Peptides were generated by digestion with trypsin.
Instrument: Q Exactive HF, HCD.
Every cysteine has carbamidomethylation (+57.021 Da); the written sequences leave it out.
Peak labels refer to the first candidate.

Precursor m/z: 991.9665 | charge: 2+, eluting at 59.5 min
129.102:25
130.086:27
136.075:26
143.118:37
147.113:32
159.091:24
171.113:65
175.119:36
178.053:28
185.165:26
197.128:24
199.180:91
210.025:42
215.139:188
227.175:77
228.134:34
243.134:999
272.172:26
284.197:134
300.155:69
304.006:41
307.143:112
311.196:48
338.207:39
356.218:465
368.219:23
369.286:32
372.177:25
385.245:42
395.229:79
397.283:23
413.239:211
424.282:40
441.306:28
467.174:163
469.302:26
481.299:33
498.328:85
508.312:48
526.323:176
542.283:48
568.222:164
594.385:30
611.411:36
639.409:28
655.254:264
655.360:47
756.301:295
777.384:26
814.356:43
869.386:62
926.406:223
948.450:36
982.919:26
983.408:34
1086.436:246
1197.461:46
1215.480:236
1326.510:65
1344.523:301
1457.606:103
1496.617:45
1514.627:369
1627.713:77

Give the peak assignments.
147.11 y(1) +K | 307.14 y(2) +C | 467.17 y(3) +C | 568.22 y(4) +T | 655.25 y(5) +S | 756.30 y(6) +T | 869.39 y(7) +L | 926.41 y(8) +G | 1086.44 y(9) +C | 1215.48 y(10) +E | 1344.52 y(11) +E | 1457.61 y(12) +L | 1514.63 y(13) +G | 1627.71 y(14) +L | 814.36 y(14)^2+ | 243.13 b(2) +LE | 356.22 b(3) +I | 469.30 b(4) +L | 526.32 b(5) +G | 639.41 b(6) +L | 129.10 y(1)-18 | 130.09 y(1)-17 | 1197.46 y(10)-18 | 1326.51 y(11)-18 | 1496.62 y(13)-18 | 338.21 b(3)-18 | 508.31 b(5)-18 | 215.14 a(2) | 441.31 a(4) | 498.33 a(5) | 611.41 a(6) | 143.12 int. LG-28 | 171.11 int. LG | 199.18 int. IL-28 | 227.18 int. IL | 284.20 int. ILG | 300.16 int. GLE | 372.18 int. LEE | 397.28 int. ILGL | 413.24 int. EILG

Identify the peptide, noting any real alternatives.
LEILGLEECGLTSTCCK
Conf.: confident
Competing matches: none close

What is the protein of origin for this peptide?
NACHT, LRR and PYD domains-containing protein 4 (NLRP4, Q96MN2), residues 895 to 911.

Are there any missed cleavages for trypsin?
No.

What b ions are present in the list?
b2, b3, b4, b5 and b6.

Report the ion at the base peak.
m/z 243.134: b(2), the first 2 residues (LE), charge 1+.